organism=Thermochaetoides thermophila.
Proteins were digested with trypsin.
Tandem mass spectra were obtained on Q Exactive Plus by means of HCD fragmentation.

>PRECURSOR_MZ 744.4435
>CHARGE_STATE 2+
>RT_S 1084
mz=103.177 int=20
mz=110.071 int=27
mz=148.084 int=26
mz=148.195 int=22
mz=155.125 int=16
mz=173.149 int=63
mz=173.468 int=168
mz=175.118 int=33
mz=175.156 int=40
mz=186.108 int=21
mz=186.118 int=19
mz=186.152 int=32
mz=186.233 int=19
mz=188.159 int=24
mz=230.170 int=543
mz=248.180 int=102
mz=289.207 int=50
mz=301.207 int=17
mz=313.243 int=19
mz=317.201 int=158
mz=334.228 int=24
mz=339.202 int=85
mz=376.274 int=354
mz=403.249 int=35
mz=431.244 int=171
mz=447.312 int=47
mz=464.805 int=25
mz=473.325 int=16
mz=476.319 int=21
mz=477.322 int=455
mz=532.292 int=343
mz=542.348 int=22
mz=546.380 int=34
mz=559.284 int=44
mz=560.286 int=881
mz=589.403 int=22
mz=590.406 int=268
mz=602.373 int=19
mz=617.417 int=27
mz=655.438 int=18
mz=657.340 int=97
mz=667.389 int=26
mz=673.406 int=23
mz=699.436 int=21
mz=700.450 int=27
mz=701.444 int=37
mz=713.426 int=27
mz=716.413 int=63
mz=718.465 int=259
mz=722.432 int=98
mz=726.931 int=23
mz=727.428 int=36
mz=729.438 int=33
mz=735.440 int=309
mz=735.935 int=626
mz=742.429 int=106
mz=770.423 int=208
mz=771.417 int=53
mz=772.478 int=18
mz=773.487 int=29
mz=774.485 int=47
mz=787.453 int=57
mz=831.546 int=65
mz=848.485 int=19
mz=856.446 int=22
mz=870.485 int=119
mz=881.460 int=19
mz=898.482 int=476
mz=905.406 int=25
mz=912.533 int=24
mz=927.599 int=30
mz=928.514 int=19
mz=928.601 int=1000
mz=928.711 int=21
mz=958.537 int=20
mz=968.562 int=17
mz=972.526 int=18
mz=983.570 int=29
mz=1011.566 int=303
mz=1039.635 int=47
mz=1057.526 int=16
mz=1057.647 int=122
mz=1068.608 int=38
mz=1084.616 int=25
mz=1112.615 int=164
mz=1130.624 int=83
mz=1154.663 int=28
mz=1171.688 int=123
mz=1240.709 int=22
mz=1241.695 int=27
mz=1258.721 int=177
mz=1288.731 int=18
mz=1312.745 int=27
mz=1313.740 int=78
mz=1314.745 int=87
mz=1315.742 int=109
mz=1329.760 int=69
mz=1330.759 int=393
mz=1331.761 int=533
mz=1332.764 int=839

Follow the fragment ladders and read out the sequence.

Since the precursor at m/z 744.4435 has charge 2+, its neutral mass is 1486.872 Da.

Starting from water plus a proton (19.018), the y series reads from the C-terminus:
y1 376.274: +357.256 = K(+229.16)
y2 477.322: +101.048 = T
y3 590.406: +113.084 = L/I
y4 718.465: +128.059 = Q
y5 831.546: +113.081 = L/I
y6 928.601: +97.055 = P
y7 1057.647: +129.046 = E
y8 1171.688: +114.041 = N
Difference between MH+ and the last y ion: 316.19 = S with the terminal +229.16

Take a proton (1.007) as the start and read the b series from the N-terminus:
b1 317.201: +316.194 = S with the terminal +229.16
b2 431.244: +114.043 = N
b3 560.286: +129.042 = E
b4 657.340: +97.054 = P
b5 770.423: +113.083 = L/I
b6 898.482: +128.059 = Q
b7 1011.566: +113.084 = L/I
b8 1112.615: +101.049 = T
Subtract the last b ion from the whole peptide (MH+, less water): 357.25 = K(+229.16)

Spectrum assigned to (tmt)-SNEPLQITK(tmt) (calc. 1486.876 Da). These steps cannot tell L from I.

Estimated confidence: confident
Peaks accounted for:
ion	m/z
y1	376.274
y2	477.322
y3	590.406
y4	718.465
y5	831.546
y6	928.601
y6^2+	464.805
y7	1057.647
y8	1171.688
b1	317.201
b2	431.244
b3	560.286
b4	657.340
b5	770.423
b6	898.482
b7	1011.566
b8	1112.615
y4-18	700.450
y4-17	701.444
y7-18	1039.635
y8-17	1154.663
b6-17	881.460
a1	289.207
a2	403.249
a3	532.292
a5	742.429
a6	870.485
a7	983.570
a8	1084.616
precursor-18^2+	735.440
precursor-17^2+	735.935
internal PLQ	339.202
tag ion	230.170